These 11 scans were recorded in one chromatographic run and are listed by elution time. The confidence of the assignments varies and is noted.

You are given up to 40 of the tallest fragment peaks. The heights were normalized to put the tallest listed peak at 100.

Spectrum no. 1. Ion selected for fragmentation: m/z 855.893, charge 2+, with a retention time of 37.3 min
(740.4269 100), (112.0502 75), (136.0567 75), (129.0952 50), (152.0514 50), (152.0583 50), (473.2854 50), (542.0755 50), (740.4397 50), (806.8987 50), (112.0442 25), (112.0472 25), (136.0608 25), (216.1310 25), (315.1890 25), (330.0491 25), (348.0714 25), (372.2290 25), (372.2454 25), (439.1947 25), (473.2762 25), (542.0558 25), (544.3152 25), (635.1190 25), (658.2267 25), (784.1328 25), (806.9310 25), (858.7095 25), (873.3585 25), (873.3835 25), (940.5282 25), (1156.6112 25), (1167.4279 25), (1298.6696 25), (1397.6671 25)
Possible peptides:
  SKGS[Phospho]DSEAEPVATGPAK, probability 50%
  S[Phospho]KGSDSEAEPVATGPAK, probability 35%
  SKGSDS[Phospho]EAEPVATGPAK, probability 5%
Localization is not certain.
Peaks accounted for (top candidate):
b2	216.1310
y4	372.2290
y5	473.2762
y6	544.3152
y8	740.4269
precursor-98^2	806.8987
b9-98	873.3585
y10	940.5282
y12	1156.6112
y15-98	1397.6671

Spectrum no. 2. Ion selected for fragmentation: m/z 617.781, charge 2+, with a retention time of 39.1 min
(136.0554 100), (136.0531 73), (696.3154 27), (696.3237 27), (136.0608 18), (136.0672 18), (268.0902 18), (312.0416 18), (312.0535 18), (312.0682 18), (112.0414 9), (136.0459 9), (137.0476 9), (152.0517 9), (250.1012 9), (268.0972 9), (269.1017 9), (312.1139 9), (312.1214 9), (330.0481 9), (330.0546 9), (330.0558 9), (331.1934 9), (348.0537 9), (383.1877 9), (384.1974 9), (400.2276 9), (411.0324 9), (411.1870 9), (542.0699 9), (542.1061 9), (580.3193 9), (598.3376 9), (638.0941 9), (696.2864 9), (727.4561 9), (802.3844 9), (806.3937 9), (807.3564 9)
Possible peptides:
  [Gln->pyro-Glu]-QEAVQPTS[Phospho]PSK, probability 60%
  [Gln->pyro-Glu]-QEAVQPT[Phospho]SPSK, probability 20%
  [Gln->pyro-Glu]-QEAVQPTSPS[Phospho]K, probability 10%
Localization is not certain.
Peaks accounted for (top candidate):
b1	112.0414
b3	312.1214
y3	331.1934
b4	411.1870
y6	696.2864

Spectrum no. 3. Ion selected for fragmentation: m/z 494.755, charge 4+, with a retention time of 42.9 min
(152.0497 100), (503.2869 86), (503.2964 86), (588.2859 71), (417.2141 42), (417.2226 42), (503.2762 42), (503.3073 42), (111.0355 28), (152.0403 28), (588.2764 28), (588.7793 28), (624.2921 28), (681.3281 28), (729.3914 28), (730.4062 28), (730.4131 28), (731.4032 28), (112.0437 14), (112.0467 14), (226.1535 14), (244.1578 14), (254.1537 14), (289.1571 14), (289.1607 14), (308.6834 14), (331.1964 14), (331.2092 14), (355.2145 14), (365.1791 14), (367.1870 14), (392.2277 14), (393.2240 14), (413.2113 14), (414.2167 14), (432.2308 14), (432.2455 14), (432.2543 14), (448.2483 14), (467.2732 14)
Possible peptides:
  RPTPAHS[Phospho]PPPGAGGLATSPK, probability 80%
  RPT[Phospho]PAHSPPPGAGGLATSPK, probability 5%
Localization is not certain.
Peaks accounted for (top candidate):
y2-18	226.1535
y6^2	308.6834
y3	331.1964
b3	355.2145
y9-18^2	392.2277
y4	432.2455
y5	503.2869
b11^2	588.2764
b11^2 isotope	588.7793
b7-98	729.3914
y8	730.4062

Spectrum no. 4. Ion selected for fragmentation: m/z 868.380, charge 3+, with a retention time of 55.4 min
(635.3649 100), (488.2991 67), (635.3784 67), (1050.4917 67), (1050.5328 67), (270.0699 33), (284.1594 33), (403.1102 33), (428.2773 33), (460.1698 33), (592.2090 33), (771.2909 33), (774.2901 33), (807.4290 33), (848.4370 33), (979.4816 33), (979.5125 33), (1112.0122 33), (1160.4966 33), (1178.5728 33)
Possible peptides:
  SPVATTAS[Phospho]LDGDDDGAAGDGDFGAGKR, probability 20%
  SPVATT[Phospho]ASLDGDDDGAAGDGDFGAGKR, probability 15%
  S[Phospho]PVATTASLDGDDDGAAGDGDFGAGKR, probability 15%
  SPVAT[Phospho]TASLDGDDDGAAGDGDFGAGKR, probability 10%
Localization is not certain.
Peaks accounted for (top candidate):
b3	284.1594
internal DGDD	403.1102
y5	488.2991
y6	635.3649
y11	1050.4917
y13	1178.5728

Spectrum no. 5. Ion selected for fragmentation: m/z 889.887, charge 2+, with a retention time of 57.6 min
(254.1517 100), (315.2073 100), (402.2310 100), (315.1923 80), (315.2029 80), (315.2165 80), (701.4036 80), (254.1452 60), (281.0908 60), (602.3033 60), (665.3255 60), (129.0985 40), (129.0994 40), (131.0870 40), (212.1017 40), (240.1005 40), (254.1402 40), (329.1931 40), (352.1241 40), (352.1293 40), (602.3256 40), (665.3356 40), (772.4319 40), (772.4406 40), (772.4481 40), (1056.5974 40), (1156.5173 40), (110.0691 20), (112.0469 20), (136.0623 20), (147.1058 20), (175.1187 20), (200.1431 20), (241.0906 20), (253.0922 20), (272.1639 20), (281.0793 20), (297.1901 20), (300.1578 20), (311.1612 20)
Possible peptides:
  S[Phospho]LAGS[Phospho]M[Oxidation]GNLAVEASPAK, probability 90%
Peaks accounted for:
a2	253.0922
b3-98	254.1517
b2	281.0908
y3-18	297.1901
internal AVE	300.1578
y3	315.2029
b3	352.1293
y4	402.2310
y6	602.3033
y14-98^2	665.3255
y8	772.4319

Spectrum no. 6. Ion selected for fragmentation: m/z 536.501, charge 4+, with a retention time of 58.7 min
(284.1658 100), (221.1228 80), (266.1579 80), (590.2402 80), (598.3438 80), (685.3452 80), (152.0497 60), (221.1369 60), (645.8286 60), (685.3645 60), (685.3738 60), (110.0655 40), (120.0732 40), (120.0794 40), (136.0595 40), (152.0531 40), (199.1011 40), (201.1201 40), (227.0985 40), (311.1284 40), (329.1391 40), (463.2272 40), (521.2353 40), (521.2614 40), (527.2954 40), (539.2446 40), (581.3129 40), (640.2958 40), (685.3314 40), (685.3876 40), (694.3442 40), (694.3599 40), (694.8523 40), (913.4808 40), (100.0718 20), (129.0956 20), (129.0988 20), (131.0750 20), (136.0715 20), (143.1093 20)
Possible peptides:
  AT[Phospho]SSIDTPETFDLSADKHK, probability 30%
  ATSS[Phospho]IDTPETFDLSADKHK, probability 20%
  ATSSIDT[Phospho]PETFDLSADKHK, probability 20%
  ATS[Phospho]SIDTPETFDLSADKHK, probability 20%
Localization is not certain.
Peaks accounted for (top candidate):
imm. F	120.0794
b4-98	329.1391
y12^3	463.2272
y4	527.2954
y5-17	581.3129
y11^2	645.8286
y12-18^2	685.3452
y6	685.3645
y12^2	694.3442
y12^2 isotope	694.8523
y8	913.4808

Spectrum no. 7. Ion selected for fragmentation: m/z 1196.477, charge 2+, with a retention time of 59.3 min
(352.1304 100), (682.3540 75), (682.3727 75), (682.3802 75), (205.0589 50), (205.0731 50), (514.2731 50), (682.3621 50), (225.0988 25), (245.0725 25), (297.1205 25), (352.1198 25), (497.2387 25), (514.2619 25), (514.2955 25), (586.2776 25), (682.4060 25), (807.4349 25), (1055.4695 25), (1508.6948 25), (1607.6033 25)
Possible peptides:
  GM[Oxidation]FVYGDPGDS[Phospho]DDEEPAPGAGGR, probability 50%
  GM[Oxidation]FVY[Phospho]GDPGDSDDEEPAPGAGGR, probability 10%
Localization is not certain.
Peaks accounted for (top candidate):
b3	352.1304
y6-17	497.2387
y6	514.2731
y8	682.3621
y11	1055.4695

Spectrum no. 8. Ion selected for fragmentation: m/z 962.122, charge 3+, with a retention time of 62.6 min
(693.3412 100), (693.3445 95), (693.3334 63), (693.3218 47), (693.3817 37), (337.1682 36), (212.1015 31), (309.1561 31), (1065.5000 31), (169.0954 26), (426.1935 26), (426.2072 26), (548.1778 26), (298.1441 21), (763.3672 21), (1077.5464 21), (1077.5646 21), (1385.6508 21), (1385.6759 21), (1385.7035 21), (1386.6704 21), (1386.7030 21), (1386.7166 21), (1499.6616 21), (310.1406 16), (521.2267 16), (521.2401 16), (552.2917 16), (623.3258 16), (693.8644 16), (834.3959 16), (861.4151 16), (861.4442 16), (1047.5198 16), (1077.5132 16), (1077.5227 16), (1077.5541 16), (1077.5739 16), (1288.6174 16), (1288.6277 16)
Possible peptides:
  EGT[Phospho]PTPEAQTAPAPAPPNPDLEAYNQK, probability 40%
  EGTPT[Phospho]PEAQTAPAPAPPNPDLEAYNQK, probability 20%
Localization is not certain.
Peaks accounted for (top candidate):
internal PPN	309.1561
internal PPNPD	521.2401
b5-18	548.1778
y5	623.3258
y12^2	693.3412
y16^2	861.4151
b11-98	1065.5000
y9	1077.5227
y11	1288.6174
y12	1385.6759
y12 isotope	1386.6704
b15	1499.6616

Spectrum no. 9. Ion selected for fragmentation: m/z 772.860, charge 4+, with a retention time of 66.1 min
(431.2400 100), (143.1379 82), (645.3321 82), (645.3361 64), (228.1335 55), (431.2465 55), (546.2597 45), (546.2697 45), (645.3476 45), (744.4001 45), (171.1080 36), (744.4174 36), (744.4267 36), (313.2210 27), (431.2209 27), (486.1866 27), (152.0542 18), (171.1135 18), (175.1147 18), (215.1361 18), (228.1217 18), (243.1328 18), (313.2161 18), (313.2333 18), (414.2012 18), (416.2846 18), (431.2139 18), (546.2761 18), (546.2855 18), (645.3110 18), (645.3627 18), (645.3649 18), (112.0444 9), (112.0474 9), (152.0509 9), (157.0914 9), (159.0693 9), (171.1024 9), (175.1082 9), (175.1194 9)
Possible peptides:
  AVGLPSDADMGNS[Phospho]EVGHNALGSGQVVDQGAR, probability 20%
  AVGLPS[Phospho]DADMGNSEVGHNALGSGQVVDQGAR, probability 20%
  AVGLPSDADMGNSEVGHNALGS[Phospho]GQVVDQGAR, probability 15%
Localization is not certain.
Peaks accounted for (top candidate):
b2	171.1135
y1	175.1194
b3	228.1335
y4	431.2400
internal PSDAD	486.1866
y5	546.2597
y6	645.3321
y7	744.4001

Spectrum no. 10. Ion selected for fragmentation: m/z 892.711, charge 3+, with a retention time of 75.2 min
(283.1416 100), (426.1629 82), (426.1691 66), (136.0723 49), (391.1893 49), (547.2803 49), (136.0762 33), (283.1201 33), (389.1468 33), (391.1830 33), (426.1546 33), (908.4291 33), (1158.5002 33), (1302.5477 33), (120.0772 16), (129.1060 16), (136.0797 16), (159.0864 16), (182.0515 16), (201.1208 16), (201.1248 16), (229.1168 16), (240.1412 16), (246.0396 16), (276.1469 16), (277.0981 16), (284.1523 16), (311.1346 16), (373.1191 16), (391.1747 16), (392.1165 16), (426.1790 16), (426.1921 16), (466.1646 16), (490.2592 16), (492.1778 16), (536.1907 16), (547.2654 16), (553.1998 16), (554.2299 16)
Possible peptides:
  YFDLQDM[Oxidation]ENTTGSWDM[Oxidation]YGVDEK, probability 90%
Peaks accounted for:
imm. Y	136.0762
a2	283.1416
b2	311.1346
internal SWD	389.1468
y3	391.1830
b3	426.1629
y4	490.2592
internal M[Oxidation]ENT	492.1778
y5	547.2654
y9	1158.5002
y11	1302.5477

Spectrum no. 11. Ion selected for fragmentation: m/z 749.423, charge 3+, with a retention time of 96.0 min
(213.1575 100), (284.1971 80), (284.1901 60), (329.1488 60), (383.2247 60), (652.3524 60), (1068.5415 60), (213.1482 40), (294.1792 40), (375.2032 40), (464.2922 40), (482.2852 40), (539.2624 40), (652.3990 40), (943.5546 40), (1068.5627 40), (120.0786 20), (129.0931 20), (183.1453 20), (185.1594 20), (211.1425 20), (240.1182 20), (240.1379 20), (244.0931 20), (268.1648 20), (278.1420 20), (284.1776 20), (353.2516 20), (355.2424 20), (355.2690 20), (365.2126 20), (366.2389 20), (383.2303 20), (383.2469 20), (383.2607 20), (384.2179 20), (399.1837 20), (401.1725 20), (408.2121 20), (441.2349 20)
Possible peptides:
  VLAVPLTAVSVQDTTVLNFMK, probability 90%
Peaks accounted for:
imm. F	120.0786
b2	213.1575
internal AVP	268.1648
b3	284.1971
a4	355.2690
internal LNF	375.2032
internal PLTA	383.2303
b4	383.2607
y4	539.2624
y5	652.3524
y9	1068.5415

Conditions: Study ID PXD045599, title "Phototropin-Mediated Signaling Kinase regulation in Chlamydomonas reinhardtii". In terms of species, the sample is from Chlamydomonas reinhardtii. Protease used: trypsin. The measurements were made on TripleTOF 5600.